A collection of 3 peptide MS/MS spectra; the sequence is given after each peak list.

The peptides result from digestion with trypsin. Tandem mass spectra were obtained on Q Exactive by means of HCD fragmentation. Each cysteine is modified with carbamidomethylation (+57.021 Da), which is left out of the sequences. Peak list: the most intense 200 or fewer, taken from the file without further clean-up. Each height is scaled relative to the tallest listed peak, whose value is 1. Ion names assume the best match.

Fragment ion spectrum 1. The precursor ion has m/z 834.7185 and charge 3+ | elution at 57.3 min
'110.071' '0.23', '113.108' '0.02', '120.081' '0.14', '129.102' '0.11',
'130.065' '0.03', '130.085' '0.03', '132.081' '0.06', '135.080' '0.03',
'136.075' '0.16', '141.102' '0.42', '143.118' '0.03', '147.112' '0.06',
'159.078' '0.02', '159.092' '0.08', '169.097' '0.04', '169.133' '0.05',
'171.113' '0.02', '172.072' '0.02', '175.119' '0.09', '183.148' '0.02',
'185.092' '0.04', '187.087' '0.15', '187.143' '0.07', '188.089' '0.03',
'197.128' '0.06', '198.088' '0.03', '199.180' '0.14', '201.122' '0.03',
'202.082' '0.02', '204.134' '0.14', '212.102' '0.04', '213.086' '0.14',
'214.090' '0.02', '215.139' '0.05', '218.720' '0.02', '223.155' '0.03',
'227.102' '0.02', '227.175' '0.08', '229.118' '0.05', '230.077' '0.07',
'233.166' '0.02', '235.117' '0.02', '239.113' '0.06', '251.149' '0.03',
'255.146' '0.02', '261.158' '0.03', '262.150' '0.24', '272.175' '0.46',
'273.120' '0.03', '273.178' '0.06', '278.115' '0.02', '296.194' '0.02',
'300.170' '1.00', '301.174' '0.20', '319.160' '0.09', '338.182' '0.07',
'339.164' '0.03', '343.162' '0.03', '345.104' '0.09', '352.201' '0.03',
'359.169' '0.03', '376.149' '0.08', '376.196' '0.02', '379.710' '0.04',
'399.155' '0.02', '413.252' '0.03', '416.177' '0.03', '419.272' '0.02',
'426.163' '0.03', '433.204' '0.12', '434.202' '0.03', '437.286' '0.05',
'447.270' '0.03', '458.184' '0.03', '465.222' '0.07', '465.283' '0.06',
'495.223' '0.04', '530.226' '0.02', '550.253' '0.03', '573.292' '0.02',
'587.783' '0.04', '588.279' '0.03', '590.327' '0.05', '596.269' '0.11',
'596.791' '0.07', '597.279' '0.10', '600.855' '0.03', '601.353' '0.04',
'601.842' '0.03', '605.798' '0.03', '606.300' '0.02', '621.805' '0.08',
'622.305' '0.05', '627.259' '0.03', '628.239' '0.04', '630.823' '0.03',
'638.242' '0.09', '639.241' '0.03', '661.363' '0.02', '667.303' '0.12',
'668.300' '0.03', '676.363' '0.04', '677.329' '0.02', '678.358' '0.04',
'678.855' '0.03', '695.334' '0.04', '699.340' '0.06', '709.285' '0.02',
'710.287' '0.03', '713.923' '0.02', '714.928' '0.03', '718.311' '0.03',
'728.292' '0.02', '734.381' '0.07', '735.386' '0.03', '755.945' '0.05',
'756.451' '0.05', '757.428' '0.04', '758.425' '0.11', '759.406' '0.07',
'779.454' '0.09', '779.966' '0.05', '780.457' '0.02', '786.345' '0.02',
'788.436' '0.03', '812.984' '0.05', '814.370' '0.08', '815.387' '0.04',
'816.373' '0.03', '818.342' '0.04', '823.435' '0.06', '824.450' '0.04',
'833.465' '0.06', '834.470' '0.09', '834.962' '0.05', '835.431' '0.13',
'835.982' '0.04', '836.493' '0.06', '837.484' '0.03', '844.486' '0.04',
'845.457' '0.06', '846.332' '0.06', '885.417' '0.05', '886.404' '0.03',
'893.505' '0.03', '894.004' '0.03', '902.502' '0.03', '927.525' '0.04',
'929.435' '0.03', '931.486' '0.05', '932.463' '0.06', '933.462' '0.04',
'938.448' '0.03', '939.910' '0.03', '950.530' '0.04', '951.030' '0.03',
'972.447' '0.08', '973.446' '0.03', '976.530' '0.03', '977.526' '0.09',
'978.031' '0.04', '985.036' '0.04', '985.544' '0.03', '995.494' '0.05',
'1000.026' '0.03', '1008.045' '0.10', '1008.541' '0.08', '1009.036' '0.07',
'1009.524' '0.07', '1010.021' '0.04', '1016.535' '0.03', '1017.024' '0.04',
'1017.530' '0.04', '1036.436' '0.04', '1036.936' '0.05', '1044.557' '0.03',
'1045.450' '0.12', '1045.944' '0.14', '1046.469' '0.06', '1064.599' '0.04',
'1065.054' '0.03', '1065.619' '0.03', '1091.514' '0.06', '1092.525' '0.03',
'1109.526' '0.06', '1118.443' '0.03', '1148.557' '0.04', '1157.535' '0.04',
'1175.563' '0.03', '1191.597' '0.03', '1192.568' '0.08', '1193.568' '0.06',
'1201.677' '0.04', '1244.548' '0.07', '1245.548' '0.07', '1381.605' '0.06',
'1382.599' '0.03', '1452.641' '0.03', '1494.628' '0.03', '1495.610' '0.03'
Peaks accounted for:
y_1: 147.112
y_2: 204.134
y_3: 319.160
y_4: 433.204
y_5: 596.269
y_6: 667.303
y_7: 814.370
y_8: 885.417
y_9: 972.447
y_11: 1157.535
y_12: 1244.548
y_13: 1381.605
y_14: 1452.641
y_19^2: 1045.450
b_2: 300.170
b_3: 413.252
y_1-H2O: 129.102
y_1-NH3: 130.085
y_4-NH3: 416.177
y_14-NH3^2: 718.311
y_19-H2O^2: 1036.436
a_2: 272.175
int(SNA): 273.120
int(PDY): 376.149
int(DYF): 426.163
int(PDYFD): 638.242
int(PDYFDA): 709.285
imm. H: 110.071
imm. F: 120.081
imm. Y: 136.075
imm. W: 159.092
a_2 iso1: 273.178
b_2 iso1: 301.174
int(PDYFD) iso1: 639.241
y_6 iso1: 668.300
y_9 iso1: 973.446
y_19-H2O^2 iso1: 1036.936
y_19^2 iso1: 1045.944
y_12 iso1: 1245.548
y_13 iso1: 1382.599
Putative IDs:
#1 LWIPDYFDAHSNASAFAYNDGK | confident
Precursor error: +1.9 ppm | Explained intensity: 36% | Cleavages seen: 15 of 21 | Neutral mass: 2501.134 Da

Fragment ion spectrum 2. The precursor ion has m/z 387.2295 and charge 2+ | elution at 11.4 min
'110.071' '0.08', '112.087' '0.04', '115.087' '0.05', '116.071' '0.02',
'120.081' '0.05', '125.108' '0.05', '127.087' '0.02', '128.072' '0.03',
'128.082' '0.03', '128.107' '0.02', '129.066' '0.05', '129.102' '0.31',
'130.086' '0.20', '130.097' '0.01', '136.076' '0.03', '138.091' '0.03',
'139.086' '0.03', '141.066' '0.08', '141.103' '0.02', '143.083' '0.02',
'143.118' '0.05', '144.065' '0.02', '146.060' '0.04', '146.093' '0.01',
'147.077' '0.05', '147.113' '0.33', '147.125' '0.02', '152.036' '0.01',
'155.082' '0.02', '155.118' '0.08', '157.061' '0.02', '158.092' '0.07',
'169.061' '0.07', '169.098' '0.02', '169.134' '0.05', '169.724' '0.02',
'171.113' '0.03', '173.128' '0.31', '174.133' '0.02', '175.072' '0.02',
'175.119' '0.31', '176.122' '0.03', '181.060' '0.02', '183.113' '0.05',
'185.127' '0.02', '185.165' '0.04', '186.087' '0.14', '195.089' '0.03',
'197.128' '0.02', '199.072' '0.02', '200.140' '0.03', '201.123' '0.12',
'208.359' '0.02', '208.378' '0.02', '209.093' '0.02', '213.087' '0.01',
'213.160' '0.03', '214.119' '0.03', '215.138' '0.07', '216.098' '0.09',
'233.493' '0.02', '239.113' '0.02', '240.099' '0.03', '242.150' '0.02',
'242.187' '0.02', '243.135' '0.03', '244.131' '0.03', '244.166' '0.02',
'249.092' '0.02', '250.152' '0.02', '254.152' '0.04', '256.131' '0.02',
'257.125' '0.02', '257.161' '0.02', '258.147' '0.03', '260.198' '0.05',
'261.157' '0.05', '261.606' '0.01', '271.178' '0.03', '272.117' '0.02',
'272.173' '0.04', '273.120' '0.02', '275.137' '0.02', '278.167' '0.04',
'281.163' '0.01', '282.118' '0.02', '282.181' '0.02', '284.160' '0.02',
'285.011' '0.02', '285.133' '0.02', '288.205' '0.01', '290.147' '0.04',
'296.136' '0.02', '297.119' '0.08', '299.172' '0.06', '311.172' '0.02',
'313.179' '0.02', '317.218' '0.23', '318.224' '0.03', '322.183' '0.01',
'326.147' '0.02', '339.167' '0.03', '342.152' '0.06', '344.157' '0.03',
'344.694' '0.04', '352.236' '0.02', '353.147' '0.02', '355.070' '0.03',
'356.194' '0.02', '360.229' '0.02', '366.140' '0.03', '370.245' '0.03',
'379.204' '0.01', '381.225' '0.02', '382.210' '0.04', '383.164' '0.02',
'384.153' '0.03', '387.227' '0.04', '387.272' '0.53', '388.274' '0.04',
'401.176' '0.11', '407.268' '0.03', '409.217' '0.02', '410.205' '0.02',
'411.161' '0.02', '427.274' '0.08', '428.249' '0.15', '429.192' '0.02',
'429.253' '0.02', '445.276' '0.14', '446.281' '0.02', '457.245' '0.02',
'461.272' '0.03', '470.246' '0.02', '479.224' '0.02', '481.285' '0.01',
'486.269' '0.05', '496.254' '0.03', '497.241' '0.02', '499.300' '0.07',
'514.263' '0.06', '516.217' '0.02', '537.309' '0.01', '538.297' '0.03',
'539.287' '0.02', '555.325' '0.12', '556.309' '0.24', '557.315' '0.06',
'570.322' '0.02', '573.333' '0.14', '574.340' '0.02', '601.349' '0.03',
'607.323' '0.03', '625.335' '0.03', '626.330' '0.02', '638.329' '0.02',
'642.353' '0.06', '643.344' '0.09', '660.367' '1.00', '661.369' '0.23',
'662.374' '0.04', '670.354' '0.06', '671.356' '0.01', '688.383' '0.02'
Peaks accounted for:
y_1: 147.113
y_2: 260.198
y_3: 317.218
y_4: 445.276
y_5: 573.333
y_6: 660.367
b_2: 201.123
b_4: 457.245
b_5: 514.263
y_1-H2O: 129.102
y_1-NH3: 130.086
y_2-H2O: 242.187
y_4-NH3: 428.249
y_5-NH3: 556.309
y_6-H2O: 642.353
y_6-NH3: 643.344
b_2-H2O: 183.113
b_3-H2O: 311.172
b_5-H2O: 496.254
b_5-NH3: 497.241
a_2: 173.128
a_5: 486.269
p^2: 387.227
int(GL-CO): 143.118
int(QG-CO): 158.092
int(GL): 171.113
int(QG): 186.087
int(SQ): 216.098
int(QQ): 257.125
int(QGL): 299.172
int(SQQ-H2O): 326.147
int(SQQ): 344.157
int(SQQG): 401.176
a_2 iso1: 174.133
y_3 iso1: 318.224
y_4-NH3 iso1: 429.253
y_4 iso1: 446.281
y_5-NH3 iso1: 557.315
y_5 iso1: 574.340
y_6 iso1: 661.369
y_6 iso2: 662.374
Putative IDs:
#1 LSQQGLK | confident
Precursor error: +0.2 ppm | Explained intensity: 52% | Cleavages seen: 6 of 6 | Neutral mass: 772.444 Da

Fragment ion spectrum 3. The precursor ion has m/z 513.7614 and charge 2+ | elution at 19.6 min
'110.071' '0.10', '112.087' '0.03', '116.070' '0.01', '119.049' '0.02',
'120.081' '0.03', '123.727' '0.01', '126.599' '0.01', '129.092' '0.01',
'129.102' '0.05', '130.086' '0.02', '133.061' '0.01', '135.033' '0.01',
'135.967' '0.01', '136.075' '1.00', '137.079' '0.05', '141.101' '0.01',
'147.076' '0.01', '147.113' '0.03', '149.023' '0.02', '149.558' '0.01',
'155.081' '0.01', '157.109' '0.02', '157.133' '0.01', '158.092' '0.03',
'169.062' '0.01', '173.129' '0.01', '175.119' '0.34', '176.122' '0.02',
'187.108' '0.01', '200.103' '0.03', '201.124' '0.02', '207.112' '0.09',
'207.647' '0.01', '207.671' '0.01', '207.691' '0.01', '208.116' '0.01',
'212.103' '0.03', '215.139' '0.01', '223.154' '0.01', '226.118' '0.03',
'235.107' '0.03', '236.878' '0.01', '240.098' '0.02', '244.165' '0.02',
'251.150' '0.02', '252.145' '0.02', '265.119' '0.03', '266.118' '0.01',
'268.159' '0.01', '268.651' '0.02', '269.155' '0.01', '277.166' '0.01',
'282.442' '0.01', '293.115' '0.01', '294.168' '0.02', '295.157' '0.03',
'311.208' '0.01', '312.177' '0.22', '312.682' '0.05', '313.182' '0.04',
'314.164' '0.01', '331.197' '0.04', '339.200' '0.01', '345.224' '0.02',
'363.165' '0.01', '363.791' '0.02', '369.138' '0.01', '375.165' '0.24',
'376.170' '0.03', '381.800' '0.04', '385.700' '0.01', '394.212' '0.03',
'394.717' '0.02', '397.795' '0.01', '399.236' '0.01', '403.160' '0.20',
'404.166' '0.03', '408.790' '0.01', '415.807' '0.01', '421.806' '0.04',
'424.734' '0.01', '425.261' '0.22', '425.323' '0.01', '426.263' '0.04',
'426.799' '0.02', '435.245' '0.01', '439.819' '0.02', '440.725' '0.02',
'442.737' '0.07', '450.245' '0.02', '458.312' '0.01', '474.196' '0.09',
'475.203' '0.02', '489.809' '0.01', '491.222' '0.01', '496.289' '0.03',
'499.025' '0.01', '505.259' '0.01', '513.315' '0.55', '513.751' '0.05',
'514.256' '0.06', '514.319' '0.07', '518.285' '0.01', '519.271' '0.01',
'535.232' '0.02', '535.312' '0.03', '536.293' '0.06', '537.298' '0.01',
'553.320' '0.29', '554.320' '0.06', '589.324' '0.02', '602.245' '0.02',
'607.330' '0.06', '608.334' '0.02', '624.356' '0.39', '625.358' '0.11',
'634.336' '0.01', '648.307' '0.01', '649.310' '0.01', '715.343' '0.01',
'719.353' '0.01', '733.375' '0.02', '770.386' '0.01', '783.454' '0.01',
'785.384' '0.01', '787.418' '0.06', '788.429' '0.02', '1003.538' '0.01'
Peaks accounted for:
y_1: 175.119
y_2: 312.177
y_3: 425.261
y_4: 553.320
y_4^2: 277.166
y_5: 624.356
y_6: 787.418
y_6^2: 394.212
b_2: 169.062
b_3: 240.098
b_4: 403.160
b_5: 474.196
b_7: 715.343
y_1-H2O: 157.109
y_1-NH3: 158.092
y_2-H2O: 294.168
y_4-H2O: 535.312
y_4-NH3: 536.293
y_4-NH3^2: 268.651
y_5-NH3: 607.330
y_6-NH3: 770.386
y_6-NH3^2: 385.700
a_3: 212.103
a_4: 375.165
int(AQ): 200.103
int(AY-CO): 207.112
int(LH-CO): 223.154
int(AY): 235.107
int(LH): 251.150
int(YAQ): 363.165
int(AQLH): 450.245
imm. H: 110.071
imm. R-NH3: 112.087
imm. Y: 136.075
imm. Y iso1: 137.079
y_1 iso1: 176.122
y_4-NH3^2 iso1: 269.155
y_2 iso1: 313.182
a_4 iso1: 376.170
y_6^2 iso1: 394.717
b_4 iso1: 404.166
y_3 iso1: 426.263
b_5 iso1: 475.203
y_4-NH3 iso1: 537.298
y_4 iso1: 554.320
y_5-NH3 iso1: 608.334
y_5 iso1: 625.358
Putative IDs:
#1 [-17.0265]-QGAYAQLHR | confident
Precursor error: +3.9 ppm | Explained intensity: 68% | Cleavages seen: 7 of 8 | Neutral mass: 1025.508 Da